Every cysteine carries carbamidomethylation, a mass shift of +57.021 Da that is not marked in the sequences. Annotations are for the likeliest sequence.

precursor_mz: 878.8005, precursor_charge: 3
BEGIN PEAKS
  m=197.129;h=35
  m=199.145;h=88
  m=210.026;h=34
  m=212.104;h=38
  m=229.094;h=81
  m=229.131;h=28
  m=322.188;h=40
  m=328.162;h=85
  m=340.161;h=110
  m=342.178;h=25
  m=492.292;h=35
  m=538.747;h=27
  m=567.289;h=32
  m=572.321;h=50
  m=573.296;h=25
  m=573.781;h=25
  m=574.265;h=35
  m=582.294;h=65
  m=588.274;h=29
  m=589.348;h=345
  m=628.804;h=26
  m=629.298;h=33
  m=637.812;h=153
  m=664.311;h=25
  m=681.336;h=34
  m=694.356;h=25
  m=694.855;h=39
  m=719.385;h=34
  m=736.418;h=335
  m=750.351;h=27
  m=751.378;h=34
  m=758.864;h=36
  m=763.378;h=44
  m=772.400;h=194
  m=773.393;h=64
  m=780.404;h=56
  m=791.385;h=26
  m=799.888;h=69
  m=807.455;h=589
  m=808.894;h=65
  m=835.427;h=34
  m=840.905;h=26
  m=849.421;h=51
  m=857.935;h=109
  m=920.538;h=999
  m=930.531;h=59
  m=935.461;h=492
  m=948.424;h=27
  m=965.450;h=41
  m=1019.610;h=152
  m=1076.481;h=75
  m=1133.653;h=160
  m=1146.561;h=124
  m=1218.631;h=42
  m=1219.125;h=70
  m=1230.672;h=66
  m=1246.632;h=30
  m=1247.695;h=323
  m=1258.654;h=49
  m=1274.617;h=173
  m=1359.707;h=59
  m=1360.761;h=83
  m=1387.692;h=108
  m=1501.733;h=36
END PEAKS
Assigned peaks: {"y2 +FR": 322.188, "y4 +GI": 492.292, "y5 +P": 589.348, "y6 +F": 736.418, "y7 +A": 807.455, "y8 +L": 920.538, "y9 +V": 1019.610, "y10 +N": 1133.653, "y11 +N": 1247.695, "y12 +I": 1360.761, "y22++": 1218.631, "b2 +VV": 199.145, "b8": 772.400, "b9 +Y": 935.461, "b11 +PN": 1146.561, "b11++": 573.781, "b12 +Q": 1274.617, "b12++": 637.812, "b13 +I": 1387.692, "b13++": 694.356, "b14 +N": 1501.733, "b14++": 751.378, "b16++ +NV": 857.935, "y5-NH3": 572.321, "y6-NH3": 719.385, "y11-NH3": 1230.672, "b12-H2O++": 628.804, "b12-NH3++": 629.298, "b15-NH3++": 799.888, "b16-NH3++": 849.421, "a13": 1359.707, "int PN": 212.104, "int NN": 229.094, "int NNV": 328.162, "int PNQ": 340.161, "int INN": 342.178, "int PNQIN": 567.289, "int PNQINN": 681.336, "b13++ isotope": 694.855, "y22++ isotope": 1219.125}
Best candidate: VVGTGRSDYPNQINNVLAFPGIFR (confidence 0.99)
Mods: none | Theoretical neutral mass: 2633.3714 Da | Error: +3.1 ppm | Explained intensity: 85% | Observed mass: 2633.380 Da | Order not fixed by the main ion series: G3-D8, P10-N11, G21-I22, F23-R24

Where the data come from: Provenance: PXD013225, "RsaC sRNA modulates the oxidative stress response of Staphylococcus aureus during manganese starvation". The sample under study is from Staphylococcus aureus. Experimental condition: material: cytoplasmic proteins; method: label-free nanoLC-MS/MS. enzyme=trypsin.